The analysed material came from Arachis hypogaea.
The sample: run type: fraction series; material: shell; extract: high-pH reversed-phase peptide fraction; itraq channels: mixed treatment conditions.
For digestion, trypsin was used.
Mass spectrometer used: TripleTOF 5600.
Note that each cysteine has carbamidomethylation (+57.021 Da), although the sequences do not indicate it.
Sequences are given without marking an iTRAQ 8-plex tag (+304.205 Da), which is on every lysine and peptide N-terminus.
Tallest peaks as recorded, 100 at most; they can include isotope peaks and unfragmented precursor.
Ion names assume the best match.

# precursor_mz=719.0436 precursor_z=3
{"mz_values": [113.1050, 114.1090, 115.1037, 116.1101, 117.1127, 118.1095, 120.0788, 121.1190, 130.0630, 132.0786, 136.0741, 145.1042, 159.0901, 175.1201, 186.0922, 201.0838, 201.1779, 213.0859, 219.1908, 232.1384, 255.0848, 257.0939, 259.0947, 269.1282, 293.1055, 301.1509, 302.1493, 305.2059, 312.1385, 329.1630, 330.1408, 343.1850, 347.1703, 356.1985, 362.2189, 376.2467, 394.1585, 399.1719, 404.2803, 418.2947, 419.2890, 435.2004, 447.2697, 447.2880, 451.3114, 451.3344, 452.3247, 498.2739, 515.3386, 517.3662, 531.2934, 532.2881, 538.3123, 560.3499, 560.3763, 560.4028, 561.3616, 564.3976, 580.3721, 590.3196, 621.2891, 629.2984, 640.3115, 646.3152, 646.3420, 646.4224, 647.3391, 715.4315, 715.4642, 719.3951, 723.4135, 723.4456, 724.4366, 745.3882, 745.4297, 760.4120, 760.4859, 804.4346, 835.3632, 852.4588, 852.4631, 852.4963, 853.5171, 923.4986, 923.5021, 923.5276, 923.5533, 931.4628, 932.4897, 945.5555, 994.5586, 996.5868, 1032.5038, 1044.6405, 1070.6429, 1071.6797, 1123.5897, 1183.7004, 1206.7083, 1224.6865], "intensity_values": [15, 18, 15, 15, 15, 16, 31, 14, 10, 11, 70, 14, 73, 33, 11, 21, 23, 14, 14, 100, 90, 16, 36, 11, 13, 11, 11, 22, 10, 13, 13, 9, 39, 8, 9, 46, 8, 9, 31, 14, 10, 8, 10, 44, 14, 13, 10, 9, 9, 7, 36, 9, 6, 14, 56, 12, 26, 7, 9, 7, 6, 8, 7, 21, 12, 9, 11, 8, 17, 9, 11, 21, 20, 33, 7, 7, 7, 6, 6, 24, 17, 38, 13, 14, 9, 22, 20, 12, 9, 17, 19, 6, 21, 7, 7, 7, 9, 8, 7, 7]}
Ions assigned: reporter 113.1050 | reporter 114.1090 | reporter 115.1037 | reporter 116.1101 | reporter 117.1127 | reporter 118.1095 | reporter 121.1190 | immonium Y 136.0741 | immonium W 159.0901 | y1 175.1201 | y2 232.1384 | y3-NH3 330.1408 | y3 347.1703 | b1 376.2467 | a2 419.2890 | b2 447.2880 | y5 531.2934 | b3 560.3763 | y6-NH3 629.2984 | y6 646.3152 | b4 723.4456 | y7 745.3882 | b5 852.4631 | b6 923.5021 | y8 931.4628 | b7 994.5586 | y9 1032.5038 | b8 1123.5897
Match: AALYEAAETWVDALN(+0.98)GR (almost certain, 99%)
Molecular formula: C89[13C]7H147N24[15N]O31
Monoisotopic mass: 2154.0900 Da
Mass error: +8.8 ppm
Observed mass: 2154.109 Da